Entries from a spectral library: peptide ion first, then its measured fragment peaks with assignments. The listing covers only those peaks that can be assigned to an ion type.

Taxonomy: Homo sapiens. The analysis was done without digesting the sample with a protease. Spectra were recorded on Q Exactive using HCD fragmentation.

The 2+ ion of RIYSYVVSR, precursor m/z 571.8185
136.0753:168 [imm. Y]
157.1081:169 [y1-H2O]
158.0923:89 [y1-NH3]
171.1488:127 [int(VV-CO)]
175.1188:372 [y1]
199.1438:66 [int(VV)]
245.1242:168 [y2-NH3]
253.1654:51 [b2-NH3]
262.1505:50 [y2]
344.1919:62 [y3-NH3]
563.3051:999 [precursor-NH3++]
683.3499:146 [b5]
710.3809:71 [y6]
754.4216:67 [a6]
782.4180:242 [b6]
853.4937:60 [a7]
873.4451:236 [y7]
881.4883:188 [b7]
940.5259:62 [a8]
968.5175:127 [b8]
986.5279:288 [y8]
ID confidence: very high

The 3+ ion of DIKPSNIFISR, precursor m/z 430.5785
158.0921:40 [y1-NH3]
175.1188:208 [y1]
188.1212:24 [y3++]
201.1232:378 [a2]
229.1182:71 [b2]
233.1646:130 [int(IF-CO)]
245.1243:126 [y2-NH3]
261.1598:43 [int(IF)]
261.6550:59 [y4++]
262.1506:309 [y2]
281.1249:23 [int(PSN-H2O)]
299.1347:76 [int(PSN)]
357.2245:47 [y3-H2O]
358.2087:30 [y3-NH3]
375.2347:762 [y3]
412.2188:50 [int(PSNI)]
427.2296:75 [int(KPSN)]
504.2903:27 [y4-H2O]
505.2784:24 [y4-NH3]
522.3028:999 [y4]
531.3085:51 [y9++]
541.2997:40 [b5]
635.3861:62 [y5]
637.3280:53 [b6-H2O]
638.3143:100 [b6-NH3]
655.3402:404 [b6]
750.4147:23 [b7-H2O]
751.3979:26 [b7-NH3]
768.4231:141 [b7]
836.4615:24 [y7]
933.5103:47 [y8]
ID confidence: very high

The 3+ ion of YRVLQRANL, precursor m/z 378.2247
132.1015:391 [y1]
136.0753:347 [imm. Y]
303.1450:153 [b2-NH3]
320.1719:172 [b2]
400.2330:59 [b6-NH3++]
408.7446:186 [b6++]
419.2395:190 [b3]
444.2645:144 [b7++]
470.2467:92 [int(QRAN)]
476.7862:70 [y8-NH3++]
501.2847:999 [b8++]
532.3234:58 [b4]
584.3146:99 [y5-NH3]
601.3402:98 [y5]
ID confidence: very high